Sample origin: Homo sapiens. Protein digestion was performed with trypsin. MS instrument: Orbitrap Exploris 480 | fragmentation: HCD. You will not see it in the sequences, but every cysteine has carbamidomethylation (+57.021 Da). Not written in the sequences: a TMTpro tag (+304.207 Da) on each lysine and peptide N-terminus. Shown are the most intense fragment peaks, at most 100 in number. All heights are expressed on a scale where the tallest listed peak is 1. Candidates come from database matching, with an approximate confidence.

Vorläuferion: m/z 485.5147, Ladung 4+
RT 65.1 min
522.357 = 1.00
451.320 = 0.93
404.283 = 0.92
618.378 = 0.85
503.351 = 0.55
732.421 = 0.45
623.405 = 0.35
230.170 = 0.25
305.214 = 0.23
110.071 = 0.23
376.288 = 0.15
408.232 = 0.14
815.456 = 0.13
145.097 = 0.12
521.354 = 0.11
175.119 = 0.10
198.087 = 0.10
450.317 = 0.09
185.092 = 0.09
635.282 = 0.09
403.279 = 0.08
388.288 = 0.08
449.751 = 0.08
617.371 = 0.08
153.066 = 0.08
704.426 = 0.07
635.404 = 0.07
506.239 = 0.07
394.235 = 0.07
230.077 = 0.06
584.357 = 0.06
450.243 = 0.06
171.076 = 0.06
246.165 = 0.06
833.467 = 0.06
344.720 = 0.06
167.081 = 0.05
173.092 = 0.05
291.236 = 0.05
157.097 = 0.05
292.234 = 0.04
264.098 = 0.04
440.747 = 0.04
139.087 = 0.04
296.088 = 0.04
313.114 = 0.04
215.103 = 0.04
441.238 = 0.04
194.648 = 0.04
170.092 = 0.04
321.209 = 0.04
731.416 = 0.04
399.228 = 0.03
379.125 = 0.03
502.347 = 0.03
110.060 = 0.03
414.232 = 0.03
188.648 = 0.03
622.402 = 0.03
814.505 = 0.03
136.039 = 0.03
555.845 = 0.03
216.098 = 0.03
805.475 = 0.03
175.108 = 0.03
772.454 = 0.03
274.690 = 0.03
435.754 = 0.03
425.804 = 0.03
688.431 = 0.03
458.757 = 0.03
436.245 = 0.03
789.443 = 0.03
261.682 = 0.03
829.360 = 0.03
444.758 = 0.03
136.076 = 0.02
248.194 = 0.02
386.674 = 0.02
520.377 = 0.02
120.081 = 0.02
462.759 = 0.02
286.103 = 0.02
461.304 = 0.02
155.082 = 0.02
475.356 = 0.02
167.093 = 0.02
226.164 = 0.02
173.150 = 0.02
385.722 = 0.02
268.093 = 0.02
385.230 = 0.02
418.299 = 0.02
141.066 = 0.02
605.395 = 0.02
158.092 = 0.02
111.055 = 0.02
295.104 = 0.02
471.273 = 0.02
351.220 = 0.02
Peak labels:
110.071  imm H
158.092  y1-NH3
175.119  y1
305.214  cleaved tag
386.674  y6²⁺
418.299  b1
425.804  b2²⁺
506.239  y4
555.845  b4²⁺
584.357  b5²⁺
635.282  y5
829.360  y7
Top hit: LKMEGHEAMER
P(correct): 0.90
Runners-up: none
Monoisotopic mass: 1938.0312 Da
Intensity explained: 9%
Bond coverage: 7 of 10
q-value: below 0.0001
Precursor neutral mass: 1938.030 Da
Order not fixed by the main ion series: M3-E4, A8-E10
Likely also present: VVDNTTAK (3+, m/z 485.96): y1 451.320, b2 503.351, y2 522.357, b3 618.378, y3 623.405, b4 732.421, b5 833.467